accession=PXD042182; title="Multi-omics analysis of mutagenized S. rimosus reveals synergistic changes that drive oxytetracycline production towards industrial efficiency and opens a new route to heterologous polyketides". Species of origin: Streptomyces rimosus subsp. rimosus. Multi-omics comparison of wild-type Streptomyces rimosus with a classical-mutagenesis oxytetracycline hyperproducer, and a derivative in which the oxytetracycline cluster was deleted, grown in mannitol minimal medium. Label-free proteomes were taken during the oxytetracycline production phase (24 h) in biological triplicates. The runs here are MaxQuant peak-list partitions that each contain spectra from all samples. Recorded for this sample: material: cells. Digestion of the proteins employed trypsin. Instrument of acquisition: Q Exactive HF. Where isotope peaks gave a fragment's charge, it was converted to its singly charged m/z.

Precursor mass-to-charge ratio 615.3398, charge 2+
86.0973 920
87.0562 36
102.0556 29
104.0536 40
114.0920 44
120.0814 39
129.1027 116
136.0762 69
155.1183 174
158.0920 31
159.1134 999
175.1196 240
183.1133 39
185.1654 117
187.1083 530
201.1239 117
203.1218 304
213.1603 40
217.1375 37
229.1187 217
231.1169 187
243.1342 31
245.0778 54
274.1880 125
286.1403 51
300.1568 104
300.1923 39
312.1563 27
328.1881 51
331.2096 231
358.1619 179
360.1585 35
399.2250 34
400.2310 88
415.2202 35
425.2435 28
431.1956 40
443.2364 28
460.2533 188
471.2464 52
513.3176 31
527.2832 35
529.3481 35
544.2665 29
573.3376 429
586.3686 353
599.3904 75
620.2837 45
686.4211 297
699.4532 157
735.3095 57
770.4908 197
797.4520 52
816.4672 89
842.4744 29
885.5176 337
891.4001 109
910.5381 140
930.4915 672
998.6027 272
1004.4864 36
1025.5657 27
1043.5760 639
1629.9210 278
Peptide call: SVLDEIIEGVR
Chance of being right: 99%
Other contenders: n/a
Formula: C53H92N14O19
Calculated monoisotopic mass: 1228.6663 Da
Share of listed intensity explained: 65%
Species: Streptomyces rimosus
Observed mass: 1228.665 Da
Order taken from the database: S1-V2
Labelled peaks: 86.10: immonium L/I; 102.06: immonium E; 158.09: y1-NH3; 159.11: a2; 175.12: y1; 185.17: internal-VL-CO; 187.11: b2; 201.12: internal-LD-CO; 213.16: internal-VL; 229.12: internal-LD; 243.13: internal-EI; 245.08: internal-DE; 274.19: y2; 286.14: internal-EGV; 300.16: internal-IEG; 300.19: b3; 328.19: internal-VLD; 331.21: y3; 358.16: internal-LDE; 399.23: internal-IEGV; 415.22: b4; 460.25: y4; 471.25: internal-LDEI; 544.27: b5; 573.34: y5; 686.42: y6; 797.45: y7-H2O; 930.49: y8; 1025.57: y9-H2O; 1043.58: y9